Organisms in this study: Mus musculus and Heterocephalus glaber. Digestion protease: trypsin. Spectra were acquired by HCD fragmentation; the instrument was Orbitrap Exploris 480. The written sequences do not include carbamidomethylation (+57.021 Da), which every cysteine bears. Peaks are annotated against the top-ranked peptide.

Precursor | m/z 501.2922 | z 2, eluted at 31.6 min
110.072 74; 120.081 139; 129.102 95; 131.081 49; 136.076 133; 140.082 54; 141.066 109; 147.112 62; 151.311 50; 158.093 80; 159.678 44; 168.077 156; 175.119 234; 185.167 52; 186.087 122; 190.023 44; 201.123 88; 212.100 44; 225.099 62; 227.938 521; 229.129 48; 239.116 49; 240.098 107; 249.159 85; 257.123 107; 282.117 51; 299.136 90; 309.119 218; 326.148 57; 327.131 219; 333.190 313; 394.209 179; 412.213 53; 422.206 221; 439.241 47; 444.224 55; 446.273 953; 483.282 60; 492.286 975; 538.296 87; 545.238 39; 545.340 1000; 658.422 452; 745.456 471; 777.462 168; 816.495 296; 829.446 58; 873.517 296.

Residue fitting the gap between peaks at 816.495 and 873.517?
The interval measures 57.022 and matches glycine (G), residue mass 57.021.

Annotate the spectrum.
m/z 545.34: y5
m/z 492.29: precursor-H2O++
m/z 446.27: y4
m/z 745.46: y7
m/z 658.42: y6
m/z 333.19: y3
m/z 816.50: y8
m/z 873.52: y9
m/z 175.12: y1
m/z 327.13: b4-NH3
m/z 168.08: b2-H2O
m/z 186.09: b2
m/z 240.10: b3-NH3
m/z 257.12: b3
m/z 201.12: int SL
m/z 538.30: b6-H2O
m/z 158.09: a2
m/z 326.15: b4-H2O
m/z 239.12: b3-H2O
m/z 229.13: a3

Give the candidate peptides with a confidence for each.
QGASLVLSAR, 99%

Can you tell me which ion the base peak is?
mz=545.340; ion=y5; description=the last 5 residues (VLSAR), charge 1+